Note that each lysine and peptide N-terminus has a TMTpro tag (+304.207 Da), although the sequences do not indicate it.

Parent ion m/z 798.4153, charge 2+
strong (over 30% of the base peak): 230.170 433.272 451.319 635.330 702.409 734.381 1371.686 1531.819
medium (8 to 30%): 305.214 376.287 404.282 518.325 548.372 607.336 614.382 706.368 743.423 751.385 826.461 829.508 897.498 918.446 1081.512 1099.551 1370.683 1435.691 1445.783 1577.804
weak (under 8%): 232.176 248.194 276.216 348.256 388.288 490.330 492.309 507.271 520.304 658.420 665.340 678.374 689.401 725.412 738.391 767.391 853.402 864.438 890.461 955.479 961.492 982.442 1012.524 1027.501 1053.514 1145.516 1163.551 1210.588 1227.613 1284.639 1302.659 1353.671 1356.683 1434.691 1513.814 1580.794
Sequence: QSN[Deamidated]AM[Oxidation]EYK, 99%
Modified residues: deamidation on N3 and oxidation on M5 | Mass error: +0.2 ppm | Matched intensity: 39% | Bonds covered: 7 of 7 | Protein match: Calnexin (Canx, P35564) | Protein positions: 509-516 | Observed mass: 1594.816 Da | Stretches of unproven order: none
Identified fragments:
305.214: cleaved tag
433.272: b1
451.319: y1
492.309: a2
520.304: b2
607.336: a3
614.382: y2
635.330: b3
678.374: a4
706.368: b4
725.412: y3-H2O
743.423: y3
826.461: y4-CH4SO
853.402: b5
890.461: y4
897.498: y5-CH4SO
918.446: b6-CH4SO
961.492: y5
982.442: b6
1012.524: y6-CH4SO
1081.512: b7-CH4SO
1099.551: y7-CH4SO
1145.516: b7
1163.551: y7

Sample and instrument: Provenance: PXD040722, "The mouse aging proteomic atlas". Origin (species): Mus musculus. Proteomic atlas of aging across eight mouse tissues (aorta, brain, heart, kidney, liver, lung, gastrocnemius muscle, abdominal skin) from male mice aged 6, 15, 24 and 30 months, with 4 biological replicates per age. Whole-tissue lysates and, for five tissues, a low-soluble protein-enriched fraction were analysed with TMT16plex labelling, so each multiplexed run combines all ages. The sample: strain: C57BL/6J; genotype: wild type; mixed in run: ages 6, 15, 24 and 30 months. The enzyme used for digestion was trypsin. Mass spectrometer used: Orbitrap Fusion Lumos.